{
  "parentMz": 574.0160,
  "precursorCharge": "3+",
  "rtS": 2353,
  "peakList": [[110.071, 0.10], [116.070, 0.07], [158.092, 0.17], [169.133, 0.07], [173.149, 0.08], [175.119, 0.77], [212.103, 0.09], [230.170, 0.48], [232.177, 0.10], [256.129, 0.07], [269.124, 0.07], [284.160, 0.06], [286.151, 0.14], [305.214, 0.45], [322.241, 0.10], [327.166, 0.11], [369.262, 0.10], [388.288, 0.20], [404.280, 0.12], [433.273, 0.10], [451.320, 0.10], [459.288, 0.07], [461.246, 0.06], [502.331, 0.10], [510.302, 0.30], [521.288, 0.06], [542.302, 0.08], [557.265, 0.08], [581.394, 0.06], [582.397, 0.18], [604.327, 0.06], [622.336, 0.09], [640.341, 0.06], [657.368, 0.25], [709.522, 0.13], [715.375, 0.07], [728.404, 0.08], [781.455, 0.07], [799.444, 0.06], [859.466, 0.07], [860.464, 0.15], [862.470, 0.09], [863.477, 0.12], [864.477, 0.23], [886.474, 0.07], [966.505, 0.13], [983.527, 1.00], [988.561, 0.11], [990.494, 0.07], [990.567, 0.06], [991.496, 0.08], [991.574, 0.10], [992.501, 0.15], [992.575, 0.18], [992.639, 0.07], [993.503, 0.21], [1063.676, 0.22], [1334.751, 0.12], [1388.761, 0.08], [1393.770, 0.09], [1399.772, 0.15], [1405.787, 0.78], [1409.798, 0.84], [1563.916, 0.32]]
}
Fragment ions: 175.119 -> y1 +R | 461.246 -> y4 +SAQ | 657.368 -> y6 +PV | 728.404 -> y7 +A | 799.444 -> y8 +A | 886.474 -> y9 +S | 983.527 -> y10 +P | 369.262 -> b1²⁺ +[+304.2071]-K[+304.2071] | 992.639 -> b4 +PSA | 1063.676 -> b5 +A | 158.092 -> y1-NH3 | 286.151 -> y2-NH3 | 542.302 -> y5-H2O | 640.341 -> y6-NH3 | 966.505 -> y10-NH3 | 709.522 -> a1 | 256.129 -> PSA internal | 284.160 -> PVS internal | 327.166 -> PSAA internal | 305.214 -> whole tag
Peptide: [+304.2071]-K[+304.2071]PSAAPVSAQR
Match probability: 99%
Molecular formula: C63[13C]14H132N18[15N]4O21
Error: -1.6 ppm
Explained intensity: 37%
Backbone bonds with an ion: 7 of 10
Organism: Mus musculus
Observed mass: 1719.026 Da
Order not shown by the fragments: P6-V7, S8-Q10

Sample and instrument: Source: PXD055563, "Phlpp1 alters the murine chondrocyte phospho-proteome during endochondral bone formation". Sample species: Mus musculus. Conditions of this sample: material: chondrocytes; extract: total protein (unenriched); fraction: 01. The protein sample was treated with trypsin for digestion. Instrument: Orbitrap Fusion Lumos.